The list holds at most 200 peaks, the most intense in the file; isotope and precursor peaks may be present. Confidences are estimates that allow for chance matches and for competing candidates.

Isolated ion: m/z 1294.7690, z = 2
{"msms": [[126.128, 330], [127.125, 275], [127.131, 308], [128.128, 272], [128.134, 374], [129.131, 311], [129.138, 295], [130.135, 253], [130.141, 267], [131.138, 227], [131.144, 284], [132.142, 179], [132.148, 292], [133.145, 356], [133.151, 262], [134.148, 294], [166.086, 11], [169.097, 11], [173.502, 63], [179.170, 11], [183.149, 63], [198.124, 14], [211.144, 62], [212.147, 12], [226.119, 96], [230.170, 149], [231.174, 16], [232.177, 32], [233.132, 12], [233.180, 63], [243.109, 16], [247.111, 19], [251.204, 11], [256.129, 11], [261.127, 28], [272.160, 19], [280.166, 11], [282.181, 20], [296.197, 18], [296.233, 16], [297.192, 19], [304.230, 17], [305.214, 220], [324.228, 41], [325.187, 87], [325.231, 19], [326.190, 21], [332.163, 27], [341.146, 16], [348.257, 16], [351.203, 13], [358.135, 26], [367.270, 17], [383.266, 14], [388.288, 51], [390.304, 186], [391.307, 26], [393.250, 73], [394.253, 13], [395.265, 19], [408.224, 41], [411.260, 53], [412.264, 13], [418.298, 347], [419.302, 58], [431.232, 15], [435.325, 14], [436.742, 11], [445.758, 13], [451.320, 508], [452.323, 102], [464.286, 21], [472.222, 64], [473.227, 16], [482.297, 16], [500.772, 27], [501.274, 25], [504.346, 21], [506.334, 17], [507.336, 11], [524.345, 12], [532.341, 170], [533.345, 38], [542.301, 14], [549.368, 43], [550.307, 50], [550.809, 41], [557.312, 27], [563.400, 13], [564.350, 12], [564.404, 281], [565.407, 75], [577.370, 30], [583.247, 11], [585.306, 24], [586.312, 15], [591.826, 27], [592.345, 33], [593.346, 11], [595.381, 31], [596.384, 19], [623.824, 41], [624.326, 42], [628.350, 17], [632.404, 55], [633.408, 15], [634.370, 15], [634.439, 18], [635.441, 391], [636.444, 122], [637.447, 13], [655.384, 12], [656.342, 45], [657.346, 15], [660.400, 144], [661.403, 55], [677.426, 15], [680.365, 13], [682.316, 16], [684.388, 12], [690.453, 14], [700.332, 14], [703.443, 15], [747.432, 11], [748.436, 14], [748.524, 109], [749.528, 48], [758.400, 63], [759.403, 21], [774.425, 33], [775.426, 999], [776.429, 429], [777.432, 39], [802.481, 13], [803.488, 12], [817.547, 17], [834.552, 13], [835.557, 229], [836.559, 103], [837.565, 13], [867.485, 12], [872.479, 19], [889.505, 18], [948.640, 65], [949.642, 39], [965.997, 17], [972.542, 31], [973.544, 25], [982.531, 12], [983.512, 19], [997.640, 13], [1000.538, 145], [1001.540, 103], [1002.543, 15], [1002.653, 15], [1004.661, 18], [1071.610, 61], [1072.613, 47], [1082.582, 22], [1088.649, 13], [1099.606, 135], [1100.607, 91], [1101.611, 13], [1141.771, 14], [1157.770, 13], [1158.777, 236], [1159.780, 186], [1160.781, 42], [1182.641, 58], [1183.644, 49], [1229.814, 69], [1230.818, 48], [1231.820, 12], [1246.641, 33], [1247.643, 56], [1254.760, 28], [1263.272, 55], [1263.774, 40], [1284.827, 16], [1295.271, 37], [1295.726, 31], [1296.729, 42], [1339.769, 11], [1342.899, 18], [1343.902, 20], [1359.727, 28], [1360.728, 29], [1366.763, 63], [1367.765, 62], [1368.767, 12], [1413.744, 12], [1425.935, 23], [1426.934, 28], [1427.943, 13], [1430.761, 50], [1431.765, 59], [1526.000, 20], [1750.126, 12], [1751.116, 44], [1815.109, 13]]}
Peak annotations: reporter ion 126.13, reporter ion 127.13, reporter ion 127.13, reporter ion 128.13, reporter ion 128.13, reporter ion 129.13, reporter ion 129.14, reporter ion 130.14, reporter ion 130.14, reporter ion 131.14, reporter ion 131.14, reporter ion 132.14, reporter ion 132.15, reporter ion 133.15, reporter ion 133.15, reporter ion 134.15, internal AP 169.10, internal PL-CO 183.15, internal PQ-CO 198.12, internal PL 211.14, internal PL isotope 212.15, internal PQ 226.12, internal M[Oxidation]L-CO 233.13, internal NQ 243.11, internal VM[Oxidation] 247.11, internal M[Oxidation]L 261.13, internal SIA 272.16, internal LAP 282.18, tag ion 305.21, internal PLI 324.23, internal PQV 325.19, internal PLI isotope 325.23, internal PQV isotope 326.19, internal M[Oxidation]LA 332.16, internal QDP 341.15, internal NQD 358.14, a1 390.30, a1 isotope 391.31, internal LAPL 395.27, internal PLIS 411.26, internal PLIS isotope 412.26, b1 418.30, b1 isotope 419.30, internal VM[Oxidation]LA 431.23, y1 451.32, y1 isotope 452.32, internal PQVM[Oxidation] 472.22, internal PQVM[Oxidation] isotope 473.23, a2 504.35, internal PLISI 524.35, b2 532.34, b2 isotope 533.35, y2 564.40, y2 isotope 565.41, internal PQVM[Oxidation]L 585.31, internal PQVM[Oxidation]L isotope 586.31, internal PLISIA 595.38, internal PLISIA isotope 596.38, a3 632.40, a3 isotope 633.41, y3 635.44, y3 isotope 636.44, y3 2nd isotope 637.45, internal PQVM[Oxidation]LA 656.34, internal PQVM[Oxidation]LA isotope 657.35, b3 660.40, b3 isotope 661.40, a4 747.43, y4 748.52, y4 isotope 749.53, b4-NH3 758.40, b4-NH3 isotope 759.40, b4 775.43, b4 isotope 776.43, b4 2nd isotope 777.43, y5-H2O 817.55, y5 835.56, y5 isotope 836.56, y5 2nd isotope 837.57, b5 872.48, y6 948.64, y6 isotope 949.64, a6 972.54, a6 isotope 973.54, b6-H2O 982.53, b6-NH3 983.51, b6 1000.54, b6 isotope 1001.54, b6 2nd isotope 1002.54, a7 1071.61, a7 isotope 1072.61, b7-NH3 1082.58, b7 1099.61, b7 isotope 1100.61, b7 2nd isotope 1101.61, y8 1158.78, y8 isotope 1159.78, y8 2nd isotope 1160.78, b8-CH4SO 1182.64, b8-CH4SO isotope 1183.64, y9 1229.81, y9 isotope 1230.82, y9 2nd isotope 1231.82, b8 1246.64, b9-CH4SO 1295.73, b9-CH4SO isotope 1296.73, y10 1342.90, y10 isotope 1343.90, b9 1359.73, b9 isotope 1360.73, b10-CH4SO 1366.76, b10-CH4SO isotope 1367.77, b10-CH4SO 2nd isotope 1368.77, b10-NH3 1413.74, y11-CH4SO 1425.94, y11-CH4SO isotope 1426.93, y11-CH4SO 2nd isotope 1427.94, b10 1430.76, b10 isotope 1431.77, y14-CH4SO 1750.13
Peptide call: [TMTpro]-INQDPQVM[Oxidation]LAPLISIALK[TMTpro] (confidence 0.99)
Modifications: a TMTpro tag on the N-terminus, oxidation on M8 and a TMTpro tag on K18 | Bonds covered: 16 of 17 | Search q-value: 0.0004 | Protein: Phosphoglucomutase-1 (Pgm1, P38652) | Position in protein: 528-545 | Observed mass: 2587.523 Da

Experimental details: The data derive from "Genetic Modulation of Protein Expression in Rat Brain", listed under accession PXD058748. The sample analysed here came from Rattus norvegicus. Recorded for this sample: material: whole brain. Protease used: trypsin. Instrument: Orbitrap Fusion; fragmentation: HCD.